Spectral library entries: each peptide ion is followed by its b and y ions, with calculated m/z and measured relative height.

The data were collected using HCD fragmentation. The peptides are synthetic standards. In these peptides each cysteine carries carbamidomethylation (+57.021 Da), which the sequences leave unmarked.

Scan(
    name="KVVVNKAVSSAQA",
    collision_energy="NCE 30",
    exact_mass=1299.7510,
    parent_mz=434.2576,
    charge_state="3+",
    mz_values=np.array([218.114, 228.171, 327.239, 370.245, 419.779, 426.307, 463.295, 506.811, 540.350, 542.330, 668.445, 739.482, 838.551, 925.583]),
    intensity_values=np.array([0.15, 0.50, 1.00, 0.27, 0.31, 0.96, 0.19, 0.50, 0.31, 0.69, 0.15, 0.38, 0.27, 0.08]),
    annotation=["y2", "b2", "b3", "b7++", "b8++", "b4", "b9++", "b10++", "b5", "b11++", "b6", "b7", "b8", "b9"]
)

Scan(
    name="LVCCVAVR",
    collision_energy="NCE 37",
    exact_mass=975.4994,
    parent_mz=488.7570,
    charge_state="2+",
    mz_values=np.array([175.119, 213.160, 274.187, 345.224, 373.190, 382.681, 444.293, 604.324, 764.354, 863.423]),
    intensity_values=np.array([0.24, 0.11, 0.06, 0.24, 0.03, 0.07, 0.28, 0.38, 1.00, 0.13]),
    annotation=["y1", "b2", "y2", "y3", "b3", "y6++", "y4", "y5", "y6", "y7"]
)

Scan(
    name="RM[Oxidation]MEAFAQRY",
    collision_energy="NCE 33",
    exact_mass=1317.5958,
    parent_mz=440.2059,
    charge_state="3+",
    mz_values=np.array([182.081, 269.143, 282.617, 304.144, 338.182, 342.677, 435.184, 466.241, 537.278, 564.227, 635.264, 684.346, 755.383, 782.332, 884.426]),
    intensity_values=np.array([0.41, 0.02, 0.05, 0.21, 0.09, 0.03, 0.29, 0.47, 1.00, 0.44, 0.58, 0.46, 0.17, 0.12, 0.02]),
    annotation=["y1", "y4++", "b4++", "b2", "y2", "y5++", "b3", "y3", "y4", "b4", "b5", "y5", "y6", "b6", "y7"]
)

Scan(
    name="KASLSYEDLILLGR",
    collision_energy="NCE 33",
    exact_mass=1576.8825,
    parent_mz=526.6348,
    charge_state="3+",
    mz_values=np.array([175.119, 200.139, 229.658, 232.140, 286.200, 287.171, 345.224, 390.200, 400.255, 447.714, 458.309, 487.287, 504.256, 571.393, 650.351, 684.477, 779.393, 799.504, 894.420, 928.546, 1007.504, 1120.589]),
    intensity_values=np.array([0.07, 0.01, 0.03, 0.19, 0.02, 0.01, 0.42, 0.02, 0.05, 0.03, 1.00, 0.06, 0.01, 0.45, 0.09, 0.06, 0.05, 0.09, 0.38, 0.02, 0.25, 0.07]),
    annotation=["y1", "b2", "y4++", "y2", "y5++", "b3", "y3", "b7++", "b4", "b8++", "y4", "b5", "b9++", "y5", "b6", "y6", "b7", "y7", "b8", "y8", "b9", "b10"]
)

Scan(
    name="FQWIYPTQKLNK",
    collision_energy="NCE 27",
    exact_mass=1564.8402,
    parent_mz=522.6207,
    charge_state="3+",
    mz_values=np.array([147.113, 261.156, 276.134, 374.240, 414.751, 462.214, 496.282, 502.335, 552.824, 575.298, 630.393, 645.864, 709.893, 731.441, 738.361, 828.494, 991.557, 1104.641]),
    intensity_values=np.array([0.04, 0.05, 0.69, 0.03, 0.38, 0.12, 0.53, 0.03, 0.16, 0.06, 0.05, 1.00, 0.05, 0.09, 0.02, 0.70, 0.46, 0.04]),
    annotation=["y1", "y2", "b2", "y3", "y7++", "b3", "y8++", "y4", "y9++", "b4", "y5", "y10++", "y11++", "y6", "b5", "y7", "y8", "y9"]
)

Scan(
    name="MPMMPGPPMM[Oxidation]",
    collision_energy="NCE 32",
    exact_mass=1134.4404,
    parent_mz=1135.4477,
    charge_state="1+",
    mz_values=np.array([166.053, 229.101, 360.141, 394.146, 491.199, 548.221, 645.273, 742.308, 776.314]),
    intensity_values=np.array([0.03, 0.08, 0.19, 0.11, 1.00, 0.12, 0.62, 0.05, 0.05]),
    annotation=["y1", "b2", "b3", "y3", "y4", "y5", "y6", "b7", "y7"]
)

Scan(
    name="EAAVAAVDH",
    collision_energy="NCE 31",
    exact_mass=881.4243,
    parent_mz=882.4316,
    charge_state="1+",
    mz_values=np.array([156.077, 201.087, 271.104, 272.124, 370.172, 371.193, 441.209, 442.230, 512.246, 513.267, 611.315, 612.335, 682.352, 727.362]),
    intensity_values=np.array([0.77, 0.12, 1.00, 0.57, 0.60, 0.40, 0.64, 0.58, 0.61, 0.82, 0.19, 0.15, 0.12, 0.06]),
    annotation=["y1", "b2", "y2", "b3", "y3", "b4", "y4", "b5", "y5", "b6", "y6", "b7", "y7", "b8"]
)

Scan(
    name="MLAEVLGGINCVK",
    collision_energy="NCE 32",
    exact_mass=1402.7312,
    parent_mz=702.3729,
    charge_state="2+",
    mz_values=np.array([147.113, 245.132, 246.181, 316.169, 406.212, 430.737, 445.212, 520.255, 544.280, 633.339, 657.364, 690.360, 747.382, 860.466, 959.534, 1088.577, 1159.614, 1272.698]),
    intensity_values=np.array([0.07, 0.61, 0.05, 0.40, 0.17, 0.01, 0.34, 0.28, 0.13, 0.06, 0.02, 0.23, 1.00, 0.74, 0.29, 0.16, 0.29, 0.02]),
    annotation=["y1", "b2", "y2", "b3", "y3", "y8++", "b4", "y4", "b5", "y5", "b6", "y6", "y7", "y8", "y9", "y10", "y11", "y12"]
)

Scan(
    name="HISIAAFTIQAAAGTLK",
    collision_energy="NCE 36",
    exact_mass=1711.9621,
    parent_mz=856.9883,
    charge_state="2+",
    mz_values=np.array([147.113, 251.150, 260.197, 338.182, 361.245, 418.266, 451.266, 489.303, 522.303, 560.340, 593.341, 631.377, 740.409, 759.436, 841.457, 872.520, 954.541, 973.568, 1082.599, 1120.636, 1191.673, 1262.710, 1375.794, 1462.826]),
    intensity_values=np.array([0.19, 1.00, 0.13, 0.20, 0.05, 0.14, 0.03, 0.18, 0.09, 0.22, 0.09, 0.19, 0.04, 0.11, 0.10, 0.04, 0.03, 0.11, 0.04, 0.05, 0.12, 0.12, 0.03, 0.13]),
    annotation=["y1", "b2", "y2", "b3", "y3", "y4", "b4", "y5", "b5", "y6", "b6", "y7", "b7", "y8", "b8", "y9", "b9", "y10", "b10", "y11", "y12", "y13", "y14", "y15"]
)

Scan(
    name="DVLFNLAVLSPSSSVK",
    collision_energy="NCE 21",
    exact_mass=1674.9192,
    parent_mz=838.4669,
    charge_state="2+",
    mz_values=np.array([147.113, 215.103, 246.181, 328.187, 333.213, 420.245, 475.255, 589.298, 604.330, 674.877, 691.362, 702.382, 731.419, 773.419, 804.446, 872.488, 903.515, 974.552, 985.572, 1072.604, 1087.636, 1201.679, 1348.747, 1461.831]),
    intensity_values=np.array([0.05, 0.09, 0.02, 0.24, 0.02, 0.02, 0.12, 0.10, 0.47, 0.07, 1.00, 0.34, 0.07, 0.24, 0.77, 0.31, 0.52, 0.71, 0.28, 0.13, 0.14, 0.21, 0.09, 0.01]),
    annotation=["y1", "b2", "y2", "b3", "y3", "y4", "b4", "b5", "y6", "y13++", "y7", "b6", "y14++", "b7", "y8", "b8", "y9", "y10", "b9", "b10", "y11", "y12", "y13", "y14"]
)

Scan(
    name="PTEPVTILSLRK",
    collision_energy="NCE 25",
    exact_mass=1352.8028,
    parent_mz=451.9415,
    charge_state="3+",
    mz_values=np.array([147.113, 199.108, 252.169, 303.214, 308.711, 328.150, 365.253, 415.777, 416.298, 425.203, 465.311, 503.330, 513.837, 524.271, 578.358, 604.356, 616.414, 625.319, 628.882, 729.498, 738.403, 830.546, 929.614, 1026.667]),
    intensity_values=np.array([0.03, 0.11, 0.06, 0.02, 0.27, 0.15, 0.13, 0.13, 0.10, 0.08, 0.01, 1.00, 0.65, 0.26, 0.25, 0.04, 0.98, 0.48, 0.53, 0.20, 0.23, 0.16, 0.01, 0.05]),
    annotation=["y1", "b2", "y4++", "y2", "y5++", "b3", "y6++", "y7++", "y3", "b4", "y8++", "y4", "y9++", "b5", "y10++", "b11++", "y5", "b6", "y11++", "y6", "b7", "y7", "y8", "y9"]
)